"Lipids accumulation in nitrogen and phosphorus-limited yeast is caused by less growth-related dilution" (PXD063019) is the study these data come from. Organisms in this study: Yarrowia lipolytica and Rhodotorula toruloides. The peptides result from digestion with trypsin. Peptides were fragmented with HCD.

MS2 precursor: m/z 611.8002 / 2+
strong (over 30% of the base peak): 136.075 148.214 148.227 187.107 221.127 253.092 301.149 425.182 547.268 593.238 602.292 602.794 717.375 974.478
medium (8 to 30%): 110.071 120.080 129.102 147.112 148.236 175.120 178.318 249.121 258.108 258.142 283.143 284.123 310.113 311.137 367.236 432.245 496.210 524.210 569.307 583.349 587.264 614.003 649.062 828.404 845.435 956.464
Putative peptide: TFEQGIDGVEK 99%
Modified residues: none | Elemental formula: C53H83N13O20 | Mass error: -1.5 ppm | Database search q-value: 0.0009
Peak labels: Imm-F = 120.080, y1-H2O = 129.102, y1 = 147.112, a2 = 221.127, b2 = 249.121, y2-H2O = 258.142, y4 = 432.245, y5 = 547.268, precursor-H2O++ = 602.794, y7 = 717.375, y8-NH3 = 828.404, y8 = 845.435, y9-H2O = 956.464, y9 = 974.478